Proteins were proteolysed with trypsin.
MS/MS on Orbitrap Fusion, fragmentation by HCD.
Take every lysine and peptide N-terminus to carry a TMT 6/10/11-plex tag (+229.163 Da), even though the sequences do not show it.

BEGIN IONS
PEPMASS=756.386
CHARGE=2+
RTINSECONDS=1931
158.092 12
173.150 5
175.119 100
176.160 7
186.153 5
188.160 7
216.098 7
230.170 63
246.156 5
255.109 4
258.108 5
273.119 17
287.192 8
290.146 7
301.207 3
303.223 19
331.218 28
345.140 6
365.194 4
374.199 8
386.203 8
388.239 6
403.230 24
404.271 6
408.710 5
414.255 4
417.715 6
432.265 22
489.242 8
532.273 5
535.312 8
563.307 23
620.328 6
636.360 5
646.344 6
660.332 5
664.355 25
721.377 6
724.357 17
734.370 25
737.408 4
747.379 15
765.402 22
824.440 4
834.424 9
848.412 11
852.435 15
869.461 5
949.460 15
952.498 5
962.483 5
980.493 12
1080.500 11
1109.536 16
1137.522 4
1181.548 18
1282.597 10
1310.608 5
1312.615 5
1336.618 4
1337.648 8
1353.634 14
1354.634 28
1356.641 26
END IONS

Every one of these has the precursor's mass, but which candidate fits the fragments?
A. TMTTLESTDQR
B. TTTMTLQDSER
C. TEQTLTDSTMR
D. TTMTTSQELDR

Answer: D
Matches (b and y ions) = 8 for A, 9 for B, 4 for C and 18 for D.

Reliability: 0.99
Explained peaks: 175.119 (y1), 230.170 (intact tag), 331.218 (b1), 664.355 (b4), 403.230 (y3), 563.307 (b3), 432.265 (b2), 765.402 (b5), 303.223 (a1), 1181.548 (y10), 273.119 (y2-NH3), 1109.536 (b8), 949.460 (y8), 747.379 (precursor-H2O++), 852.435 (b6), 980.493 (b7), 158.092 (y1-NH3), 1080.500 (y9), 848.412 (y7), 834.424 (b6-H2O), 1337.648 (b10), 386.203 (y3-NH3), 535.312 (a3), 216.098 (internal-SQ), 290.146 (y2), 404.271 (a2), 345.140 (internal-SQE), 646.344 (b4-H2O), 962.483 (b7-H2O), 258.108 (internal-QE), 532.273 (y4), 636.360 (a4), 952.498 (a7), 660.332 (y5), 737.408 (a5), 414.255 (b2-H2O), 824.440 (a6)